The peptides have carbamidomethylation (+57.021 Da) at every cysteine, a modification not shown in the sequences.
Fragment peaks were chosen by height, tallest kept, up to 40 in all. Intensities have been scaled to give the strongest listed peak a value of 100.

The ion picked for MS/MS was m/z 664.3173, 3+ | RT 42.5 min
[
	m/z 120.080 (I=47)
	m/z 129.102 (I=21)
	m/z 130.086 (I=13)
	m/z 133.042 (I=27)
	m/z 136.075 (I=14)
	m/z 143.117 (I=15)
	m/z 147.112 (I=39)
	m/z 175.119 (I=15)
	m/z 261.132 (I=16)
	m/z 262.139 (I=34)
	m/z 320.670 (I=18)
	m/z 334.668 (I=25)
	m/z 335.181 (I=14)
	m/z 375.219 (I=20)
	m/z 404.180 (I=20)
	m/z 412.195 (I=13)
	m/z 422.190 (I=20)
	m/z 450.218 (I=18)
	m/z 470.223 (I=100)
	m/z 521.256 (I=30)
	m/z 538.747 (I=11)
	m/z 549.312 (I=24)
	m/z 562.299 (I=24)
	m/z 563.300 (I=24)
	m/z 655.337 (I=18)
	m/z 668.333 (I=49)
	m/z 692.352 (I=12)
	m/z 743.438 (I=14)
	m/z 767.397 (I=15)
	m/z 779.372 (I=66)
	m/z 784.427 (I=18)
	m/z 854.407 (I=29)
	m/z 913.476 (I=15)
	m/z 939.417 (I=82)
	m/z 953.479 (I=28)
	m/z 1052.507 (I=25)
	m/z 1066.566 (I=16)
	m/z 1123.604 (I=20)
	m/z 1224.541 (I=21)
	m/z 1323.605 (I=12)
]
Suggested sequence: HFHVFVGDLCSEIDSTK (confidence 99%)
Modifications: only the fixed ones; Molecular formula: C88H131N23O28S; Mass error: +2.3 ppm; Share of listed intensity explained: 65%; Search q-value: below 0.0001; Protein: RRM domain-containing protein (tiar-2, Q9U2F5); Protein positions: 131-147; Organism: Caenorhabditis elegans
Identified fragments:
147.112,y(1)
450.218,y(4)
563.300,y(5)
692.352,y(6)
779.372,y(7)
939.417,y(8)
1052.507,y(9)
1224.541,y(11)
1323.605,y(12)
422.190,b(3)
521.256,b(4)
261.132,b(4)²⁺
668.333,b(5)
334.668,b(5)²⁺
767.397,b(6)
470.223,b(8)²⁺
129.102,y(1)-H2O
130.086,y(1)-NH3
404.180,b(3)-H2O
120.080,immonium F
133.042,immonium C(cam)

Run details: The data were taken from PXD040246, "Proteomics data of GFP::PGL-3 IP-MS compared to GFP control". Sampled organism(s): Caenorhabditis elegans. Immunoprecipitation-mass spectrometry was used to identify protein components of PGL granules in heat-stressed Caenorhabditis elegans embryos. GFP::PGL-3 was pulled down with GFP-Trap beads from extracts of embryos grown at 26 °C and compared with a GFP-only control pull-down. The sample: material: embryos; treatment: heat stress (26 °C); extract: GFP-Trap immunoprecipitation. Enzyme used for proteolysis: trypsin. Mass spectrometer: Orbitrap Exploris 480. Fragmentation method: HCD.